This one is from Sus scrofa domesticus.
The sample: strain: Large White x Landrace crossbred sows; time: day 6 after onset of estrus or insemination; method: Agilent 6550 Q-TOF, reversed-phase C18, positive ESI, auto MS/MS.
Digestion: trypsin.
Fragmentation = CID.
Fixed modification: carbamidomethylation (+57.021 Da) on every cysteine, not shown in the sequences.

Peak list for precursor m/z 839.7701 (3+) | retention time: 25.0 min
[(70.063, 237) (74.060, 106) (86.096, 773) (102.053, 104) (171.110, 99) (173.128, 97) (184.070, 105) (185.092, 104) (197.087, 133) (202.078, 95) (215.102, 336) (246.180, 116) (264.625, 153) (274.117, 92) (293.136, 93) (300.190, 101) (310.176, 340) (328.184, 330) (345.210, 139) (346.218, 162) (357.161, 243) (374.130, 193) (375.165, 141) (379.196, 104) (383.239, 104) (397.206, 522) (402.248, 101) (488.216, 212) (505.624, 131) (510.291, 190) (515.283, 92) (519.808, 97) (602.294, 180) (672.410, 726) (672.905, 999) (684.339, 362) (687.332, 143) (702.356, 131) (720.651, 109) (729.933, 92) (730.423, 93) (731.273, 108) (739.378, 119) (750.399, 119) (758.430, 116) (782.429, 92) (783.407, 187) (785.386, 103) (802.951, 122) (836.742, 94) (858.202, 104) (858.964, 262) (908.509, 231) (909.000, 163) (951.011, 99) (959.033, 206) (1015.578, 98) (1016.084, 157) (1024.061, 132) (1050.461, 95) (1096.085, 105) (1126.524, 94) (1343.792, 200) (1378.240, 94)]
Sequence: (ac)-ATLCLTVNSGDPPLGALLAVEHVK [0.90]
PTMs: acetylation on the N-terminus; Chemical formula: C111H185N29O35S; Monoisotopic mass: 2516.3309 Da; Share of listed intensity explained: 59%; Backbone bonds with an ion: 12 of 23; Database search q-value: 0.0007; Observed mass: 2516.288 Da; Residues the ladder does not order: A1-T2, N8-S9, P12-E21
Annotation: y13^2 isotope (672.905); Imm-L/I (86.096); y13^2 (672.410); b6-H2O (684.339); b3-H2O (310.176); b2 (215.102); b3 (328.184); y17^2 (858.964); Imm-P (70.063); y18^2 (908.509); b4 (488.216); y19^2 (959.033); y13 (1343.792); internal-NSGD (374.130); y10-NH3^2 (510.291); b7-H2O (783.407); y20^2 isotope (1016.084); b6 (702.356); y15^2 (758.430); y2 (246.180); y1^2 (74.060); Imm-E (102.053); y3 (383.239); a3 (300.190); internal-LG (171.110); y20^2 (1015.578); y14^2 (729.933)